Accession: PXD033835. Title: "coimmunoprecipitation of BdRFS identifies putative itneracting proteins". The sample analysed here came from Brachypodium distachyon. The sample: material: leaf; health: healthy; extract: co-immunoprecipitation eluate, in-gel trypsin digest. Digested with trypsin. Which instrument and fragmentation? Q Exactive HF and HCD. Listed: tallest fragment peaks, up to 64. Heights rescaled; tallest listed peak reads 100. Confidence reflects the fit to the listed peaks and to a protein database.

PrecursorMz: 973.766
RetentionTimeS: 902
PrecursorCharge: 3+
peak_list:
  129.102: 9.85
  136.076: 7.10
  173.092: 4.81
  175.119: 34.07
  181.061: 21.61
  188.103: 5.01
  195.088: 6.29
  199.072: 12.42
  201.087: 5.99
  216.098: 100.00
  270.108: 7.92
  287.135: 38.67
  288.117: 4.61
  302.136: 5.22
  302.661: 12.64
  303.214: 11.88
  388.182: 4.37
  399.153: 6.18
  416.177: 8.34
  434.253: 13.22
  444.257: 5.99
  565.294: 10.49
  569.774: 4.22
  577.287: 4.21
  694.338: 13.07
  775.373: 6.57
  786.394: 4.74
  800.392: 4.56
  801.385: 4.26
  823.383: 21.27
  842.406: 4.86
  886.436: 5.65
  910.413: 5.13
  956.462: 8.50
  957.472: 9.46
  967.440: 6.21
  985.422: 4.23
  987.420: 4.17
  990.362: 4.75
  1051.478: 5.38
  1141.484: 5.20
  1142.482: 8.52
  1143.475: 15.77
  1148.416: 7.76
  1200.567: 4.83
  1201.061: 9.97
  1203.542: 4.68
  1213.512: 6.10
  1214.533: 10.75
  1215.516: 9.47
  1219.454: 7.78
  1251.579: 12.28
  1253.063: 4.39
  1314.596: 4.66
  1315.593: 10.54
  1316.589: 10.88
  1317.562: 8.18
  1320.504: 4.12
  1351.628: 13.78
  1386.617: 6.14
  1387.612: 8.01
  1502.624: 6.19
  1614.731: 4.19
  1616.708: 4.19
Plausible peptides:
1. SQAETGEIKGHYLNATAGTC[Trioxidation]EEM[Oxidation]MKR [long shot]
Marked peaks: 136.076 imm Y | 173.092 internal AT | 175.119 y1+ | 188.103 a2+ | 195.088 internal GH | 199.072 b2-NH3+ | 201.087 internal AE | 216.098 b2+ | 270.108 b3-NH3+ | 287.135 b3+ | 288.117 internal ETG | 302.136 internal AET | 303.214 y2+ | 388.182 a4+ | 399.153 b4-NH3+ | 416.177 b4+ | 434.253 y3+ | 569.774 b11++ | 775.373 y6-CH4SO+ | 800.392 b15++ | 842.406 b16-NH3++ | 886.436 b17++ | 956.462 b19-H2O++ | 990.362 y7+ | 1148.416 y9+ | 1219.454 y10+ | 1320.504 y11+